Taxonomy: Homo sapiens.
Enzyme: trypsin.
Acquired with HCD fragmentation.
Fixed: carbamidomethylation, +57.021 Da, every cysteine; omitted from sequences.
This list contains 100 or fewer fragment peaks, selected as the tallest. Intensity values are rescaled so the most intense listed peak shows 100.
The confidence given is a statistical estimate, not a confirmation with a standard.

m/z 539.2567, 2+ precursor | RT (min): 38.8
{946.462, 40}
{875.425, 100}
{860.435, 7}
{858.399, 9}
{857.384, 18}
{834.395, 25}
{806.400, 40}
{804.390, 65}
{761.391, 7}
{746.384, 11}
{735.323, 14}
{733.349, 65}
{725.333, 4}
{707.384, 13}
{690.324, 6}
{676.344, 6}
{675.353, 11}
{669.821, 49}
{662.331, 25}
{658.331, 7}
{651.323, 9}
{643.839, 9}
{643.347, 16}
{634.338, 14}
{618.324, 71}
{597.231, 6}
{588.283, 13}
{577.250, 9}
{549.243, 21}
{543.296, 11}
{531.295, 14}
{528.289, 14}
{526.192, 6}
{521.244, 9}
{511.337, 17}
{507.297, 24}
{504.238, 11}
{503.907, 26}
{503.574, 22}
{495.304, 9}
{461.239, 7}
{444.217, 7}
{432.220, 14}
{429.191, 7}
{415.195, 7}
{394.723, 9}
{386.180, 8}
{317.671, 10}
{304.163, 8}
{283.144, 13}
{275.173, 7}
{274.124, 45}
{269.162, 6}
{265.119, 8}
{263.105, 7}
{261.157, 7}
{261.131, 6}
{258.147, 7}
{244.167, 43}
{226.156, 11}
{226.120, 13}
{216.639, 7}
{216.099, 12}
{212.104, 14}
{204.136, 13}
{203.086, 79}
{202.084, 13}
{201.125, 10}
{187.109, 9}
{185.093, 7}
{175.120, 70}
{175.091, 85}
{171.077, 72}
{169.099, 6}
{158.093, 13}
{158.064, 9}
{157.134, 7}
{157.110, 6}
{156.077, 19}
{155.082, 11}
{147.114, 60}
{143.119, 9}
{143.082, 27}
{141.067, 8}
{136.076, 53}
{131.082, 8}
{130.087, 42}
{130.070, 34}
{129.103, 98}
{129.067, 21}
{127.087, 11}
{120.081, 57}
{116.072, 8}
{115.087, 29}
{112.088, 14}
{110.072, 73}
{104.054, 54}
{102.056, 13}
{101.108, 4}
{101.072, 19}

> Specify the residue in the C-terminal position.
Arginine, i.e. R.

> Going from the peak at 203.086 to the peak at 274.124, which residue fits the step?
Gap: 71.038 | Match: alanine (A) | Residue mass: 71.037

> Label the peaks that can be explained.
175.12 [y_1+ +R]; 304.16 [y_2+ +Q[Deamidated]]; 432.22 [y_3+ +Q]; 531.30 [y_4+ +V]; 618.32 [y_5+ +S]; 733.35 [y_6+ +D]; 804.39 [y_7+ +A]; 875.43 [y_8+ +A]; 946.46 [y_9+ +A]; 203.09 [b_2+ +MA]; 274.12 [b_3+ +A]; 157.11 [y_1-H2O+]; 158.09 [y_1-NH3+]; 415.20 [y_3-NH3+]; 858.40 [y_8-NH3+]; 175.09 [a_2+]; 101.07 [imm(Q)]; 104.05 [imm(M)]; 112.09 [imm(R-NH3)]

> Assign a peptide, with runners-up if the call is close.
MAAADSVQQ[Deamidated]R (0.95)

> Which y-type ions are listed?
y1, y2, y3, y4, y5, y6, y7, y8 and y9.

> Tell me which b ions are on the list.
b2 and b3.

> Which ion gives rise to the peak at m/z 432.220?
It is y_3+ at m/z 432.220: the last 3 residues (QQR), charge 1+.